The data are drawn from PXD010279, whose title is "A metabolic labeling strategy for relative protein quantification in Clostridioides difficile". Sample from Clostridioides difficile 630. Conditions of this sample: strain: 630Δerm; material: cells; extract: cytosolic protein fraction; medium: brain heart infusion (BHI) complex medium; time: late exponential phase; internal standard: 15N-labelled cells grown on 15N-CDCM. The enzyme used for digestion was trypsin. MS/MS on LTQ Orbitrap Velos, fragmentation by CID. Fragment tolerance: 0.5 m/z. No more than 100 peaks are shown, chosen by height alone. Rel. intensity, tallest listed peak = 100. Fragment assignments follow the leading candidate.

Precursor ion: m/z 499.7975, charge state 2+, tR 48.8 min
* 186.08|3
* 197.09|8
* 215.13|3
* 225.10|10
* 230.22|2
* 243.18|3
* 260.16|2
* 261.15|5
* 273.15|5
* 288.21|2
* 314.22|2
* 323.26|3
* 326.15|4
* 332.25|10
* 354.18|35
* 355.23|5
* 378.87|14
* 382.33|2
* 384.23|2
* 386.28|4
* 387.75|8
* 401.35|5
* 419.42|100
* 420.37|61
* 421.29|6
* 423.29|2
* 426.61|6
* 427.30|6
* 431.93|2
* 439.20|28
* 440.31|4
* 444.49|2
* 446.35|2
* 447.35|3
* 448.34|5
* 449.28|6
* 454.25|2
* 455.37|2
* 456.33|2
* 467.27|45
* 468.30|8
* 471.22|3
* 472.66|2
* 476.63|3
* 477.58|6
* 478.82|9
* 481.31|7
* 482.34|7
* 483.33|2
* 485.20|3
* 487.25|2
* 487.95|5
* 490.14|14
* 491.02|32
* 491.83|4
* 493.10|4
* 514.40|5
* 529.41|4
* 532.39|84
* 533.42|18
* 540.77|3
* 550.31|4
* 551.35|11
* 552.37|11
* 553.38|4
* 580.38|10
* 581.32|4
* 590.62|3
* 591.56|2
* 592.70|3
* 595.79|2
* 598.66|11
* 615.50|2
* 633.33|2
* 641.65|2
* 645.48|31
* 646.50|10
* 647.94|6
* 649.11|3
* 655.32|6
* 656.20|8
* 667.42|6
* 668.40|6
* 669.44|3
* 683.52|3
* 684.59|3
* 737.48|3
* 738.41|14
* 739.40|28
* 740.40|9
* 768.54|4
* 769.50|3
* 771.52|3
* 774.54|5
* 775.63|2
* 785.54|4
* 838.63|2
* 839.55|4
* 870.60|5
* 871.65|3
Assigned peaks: 332.25 y(3) +GKK, 419.42 y(4) +S, 532.39 y(5) +I, 645.48 y(6) +I, 774.54 y(7) +E, 387.75 y(7)^2, 225.10 b(2) +[-17.0265]-QL, 354.18 b(3) +E, 467.27 b(4) +I, 580.38 b(5) +I, 667.42 b(6) +S, 314.22 y(3)-H2O, 514.40 y(5)-H2O, 378.87 y(7)-H2O^2, 870.60 y(8)-NH3, 449.28 b(4)-H2O, 197.09 a(2), 326.15 a(3), 491.02 precursor-H2O^2, 355.23 b(3) 13C, 468.30 b(4) 13C, 533.42 y(5) 13C, 581.32 b(5) 13C, 646.50 y(6) 13C, 775.63 y(7) 13C
Candidates: {"[-17.0265]-QLEIISGKK": 0.99}
Theoretical neutral mass: 997.5808 Da; Precursor mass error: -0.3 ppm; Matched intensity: 53%; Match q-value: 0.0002; Observed mass: 997.580 Da; Residues whose order the peaks leave open: Q1-L2, G7-K9